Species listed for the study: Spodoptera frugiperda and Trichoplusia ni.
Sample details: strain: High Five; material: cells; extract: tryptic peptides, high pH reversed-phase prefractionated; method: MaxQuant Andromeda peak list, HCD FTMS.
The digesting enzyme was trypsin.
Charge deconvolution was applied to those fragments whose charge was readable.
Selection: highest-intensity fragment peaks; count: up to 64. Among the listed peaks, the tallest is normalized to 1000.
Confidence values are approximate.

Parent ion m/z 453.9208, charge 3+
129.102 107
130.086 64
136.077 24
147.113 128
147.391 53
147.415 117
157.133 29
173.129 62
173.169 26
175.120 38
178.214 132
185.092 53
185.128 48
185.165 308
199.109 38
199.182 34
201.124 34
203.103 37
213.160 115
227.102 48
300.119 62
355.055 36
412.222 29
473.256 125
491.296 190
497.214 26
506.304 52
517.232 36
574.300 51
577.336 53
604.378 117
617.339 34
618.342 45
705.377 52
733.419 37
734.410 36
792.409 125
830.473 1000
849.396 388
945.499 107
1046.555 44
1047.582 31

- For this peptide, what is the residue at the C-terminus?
  Lysine (K).

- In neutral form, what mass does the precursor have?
  That works out to 1358.741 Da: (m/z − 1.00728) × 3.

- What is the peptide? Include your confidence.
  1. LVTTDPEISTRK, very high, 99%

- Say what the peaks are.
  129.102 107 y1-H2O
130.086 64 y1-NH3
136.077 24 ?
147.113 128 y1
147.391 53 ?
147.415 117 ?
157.133 29 ?
173.129 62 int VT-CO
173.169 26 ?
175.120 38 ?
178.214 132 ?
185.092 53 int TT-H2O
185.128 48 ?
185.165 308 a2
199.109 38 int PE-CO
199.182 34 ?
201.124 34 int VT
203.103 37 int TT
213.160 115 b2
227.102 48 int PE
300.119 62 ?
355.055 36 ?
412.222 29 ?
473.256 125 y8++
491.296 190 y4
497.214 26 ?
506.304 52 ?
517.232 36 ?
574.300 51 y10++
577.336 53 ?
604.378 117 y5
617.339 34 ?
618.342 45 ?
705.377 52 ?
733.419 37 y6
734.410 36 ?
792.409 125 ?
830.473 1000 y7
849.396 388 ?
945.499 107 y8
1046.555 44 y9
1047.582 31 ?

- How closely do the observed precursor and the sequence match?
  The m/z should be 453.9208 in theory, so the error is 0.0 ppm.

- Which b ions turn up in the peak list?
  b2.

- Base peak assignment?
  At m/z 830.473: y7, corresponding to the last 7 residues (PEISTRK), charge 1+.

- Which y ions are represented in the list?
  y1, y4, y5, y6, y7, y8, y9 and y10.